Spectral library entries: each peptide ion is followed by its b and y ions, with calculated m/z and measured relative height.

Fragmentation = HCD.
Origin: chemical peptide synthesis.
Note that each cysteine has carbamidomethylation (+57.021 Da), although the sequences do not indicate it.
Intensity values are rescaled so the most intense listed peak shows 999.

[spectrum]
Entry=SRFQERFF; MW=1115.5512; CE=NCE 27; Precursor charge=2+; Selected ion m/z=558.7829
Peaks
166.086:280 y1
244.140:280 b2
313.155:280 y2
391.209:120 b3
402.709:999 b6^2+
469.256:480 y3
476.243:320 b7^2+
515.267:40 y7^2+
519.267:160 b4
598.298:240 y4
648.310:360 b5
726.357:280 y5
873.425:879 y6

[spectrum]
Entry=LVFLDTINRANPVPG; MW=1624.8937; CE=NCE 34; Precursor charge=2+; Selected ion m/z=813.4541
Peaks
173.092:999 y2
213.160:440 b2
360.228:230 b3
369.213:10 y4
473.312:30 b4
536.811:50 b9^2+
588.339:30 b5
629.351:40 b11^2+
677.878:30 b12^2+
689.387:30 b6
710.394:10 y7
824.437:60 y8
937.521:40 y9
1038.569:70 y10
1072.615:50 b9
1143.652:70 b10
1153.596:120 y11
1257.695:559 b11
1266.680:60 y12
1354.748:30 b12
1413.749:60 y13
1453.816:190 b13

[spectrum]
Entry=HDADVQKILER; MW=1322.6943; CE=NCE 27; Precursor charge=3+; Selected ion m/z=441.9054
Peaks
175.119:170 y1
253.093:210 b2
265.668:40 y4^2+
269.616:20 b5^2+
304.162:110 y2
324.130:50 b3
329.716:170 y5^2+
333.646:20 b6^2+
393.745:40 y6^2+
397.693:20 b7^2+
417.246:719 y3
439.157:789 b4
443.279:370 y7^2+
454.235:190 b8^2+
500.793:30 y8^2+
510.777:30 b9^2+
530.330:999 y4
536.311:160 y9^2+
538.226:569 b5
575.299:20 b10^2+
593.825:370 y10^2+
658.425:599 y5
666.284:420 b6
786.483:70 y6
794.379:70 b7

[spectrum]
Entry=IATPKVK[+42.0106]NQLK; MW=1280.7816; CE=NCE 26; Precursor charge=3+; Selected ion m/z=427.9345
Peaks
147.113:60 y1
185.128:200 b2
260.197:30 y2
286.176:20 b3
450.287:160 y7^2+
498.814:999 y8^2+
502.298:40 y4
549.338:769 y9^2+
584.856:490 y10^2+
672.404:90 y5
771.472:130 y6
899.567:60 y7
996.620:60 y8

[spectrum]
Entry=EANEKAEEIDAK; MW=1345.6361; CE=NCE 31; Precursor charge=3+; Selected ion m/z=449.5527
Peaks
147.113:250 y1
201.087:100 b2
218.150:999 y2
223.634:30 y4^2+
333.177:500 y3
446.261:390 y4
452.243:210 y8^2+
516.764:100 y9^2+
573.786:290 y10^2+
575.304:370 y5
609.304:90 y11^2+
704.346:200 y6
775.383:290 y7
903.478:60 y8
1014.474:20 b9

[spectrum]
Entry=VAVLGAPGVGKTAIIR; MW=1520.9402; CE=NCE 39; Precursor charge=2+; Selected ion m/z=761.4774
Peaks
171.113:619 b2
175.119:210 y1
270.181:360 b3
288.203:40 y2
401.287:40 y3
429.282:20 y8^2+
440.287:20 b5
457.793:50 y9^2+
472.324:50 y4
506.319:290 y10^2+
541.838:20 y11^2+
570.348:40 y12^2+
573.372:120 y5
626.890:20 y13^2+
701.467:60 y6
758.488:280 y7
857.557:60 y8
914.578:140 y9
1011.631:999 y10
1082.668:100 y11
1121.668:10 b13
1139.690:450 y12
1252.774:160 y13
1351.842:20 y14

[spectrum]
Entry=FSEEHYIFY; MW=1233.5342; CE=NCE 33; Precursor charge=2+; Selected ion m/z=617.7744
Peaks
182.081:739 y1
235.108:90 b2
329.150:669 y2
397.161:80 b6^2+
453.703:20 b7^2+
493.193:30 b4
630.252:450 b5
742.356:30 y5
793.315:999 b6
871.398:10 y6
906.399:639 b7
1000.441:30 y7
1053.468:110 b8
1087.473:60 y8